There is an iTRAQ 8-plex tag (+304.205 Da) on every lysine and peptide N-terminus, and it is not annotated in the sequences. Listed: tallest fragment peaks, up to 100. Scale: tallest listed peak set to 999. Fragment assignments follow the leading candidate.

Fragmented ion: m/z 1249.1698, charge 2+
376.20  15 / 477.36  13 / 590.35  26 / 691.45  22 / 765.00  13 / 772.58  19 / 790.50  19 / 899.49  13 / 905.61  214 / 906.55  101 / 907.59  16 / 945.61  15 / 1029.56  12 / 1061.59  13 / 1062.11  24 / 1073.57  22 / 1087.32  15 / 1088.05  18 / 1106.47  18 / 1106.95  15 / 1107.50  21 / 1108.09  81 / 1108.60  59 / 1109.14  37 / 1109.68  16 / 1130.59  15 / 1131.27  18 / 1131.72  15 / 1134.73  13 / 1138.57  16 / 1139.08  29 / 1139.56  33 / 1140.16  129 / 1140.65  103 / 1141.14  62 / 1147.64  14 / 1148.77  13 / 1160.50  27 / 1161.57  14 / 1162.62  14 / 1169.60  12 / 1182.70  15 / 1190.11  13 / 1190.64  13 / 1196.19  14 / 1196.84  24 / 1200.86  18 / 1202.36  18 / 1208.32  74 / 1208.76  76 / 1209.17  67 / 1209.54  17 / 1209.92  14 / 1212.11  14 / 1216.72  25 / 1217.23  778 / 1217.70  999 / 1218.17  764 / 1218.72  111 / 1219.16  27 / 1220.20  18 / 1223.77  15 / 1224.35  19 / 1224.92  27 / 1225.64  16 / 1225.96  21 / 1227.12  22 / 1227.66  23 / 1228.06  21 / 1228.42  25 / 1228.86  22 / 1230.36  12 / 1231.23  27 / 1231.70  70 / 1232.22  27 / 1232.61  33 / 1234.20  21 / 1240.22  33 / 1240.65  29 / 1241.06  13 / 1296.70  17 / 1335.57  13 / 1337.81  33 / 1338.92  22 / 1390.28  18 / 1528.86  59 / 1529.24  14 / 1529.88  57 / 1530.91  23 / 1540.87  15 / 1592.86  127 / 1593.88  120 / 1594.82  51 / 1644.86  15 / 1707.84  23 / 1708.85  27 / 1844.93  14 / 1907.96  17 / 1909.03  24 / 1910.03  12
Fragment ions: 1073.57 (y(9)); 1160.50 (y(10) +S); 1592.86 (y(11) +K); 1707.84 (y(12) +D); 590.35 (b(3) +ATL); 691.45 (b(4) +T); 905.61 (b(6) +VD); 1337.81 (b(7) +K); 1240.22 (parent-H2O++); 906.55 (b(6) isotope); 1161.57 (y(10) isotope); 1338.92 (b(7) isotope); 1593.88 (y(11) isotope); 1708.85 (y(12) isotope)
Potential peptides:
1) ATLTVDKSSSTAYM(+15.99)ELR, uncertain, 45%
2) ATLTVDKSSSATYM(+15.99)ELR, uncertain, 40%

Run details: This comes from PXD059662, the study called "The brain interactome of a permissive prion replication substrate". Organism of origin: Mus musculus. Experimental condition: material: brain; treatment: in vivo formaldehyde crosslinking (transcardiac perfusion); extract: anti-PrP immunoprecipitation eluate (HuM-D18 Fab), tryptic peptides. The enzyme used for digestion was trypsin. For these measurements the instrument was Orbitrap Fusion and fragmentation was done by CID. The fragment scans are low resolution (about ±0.5 m/z).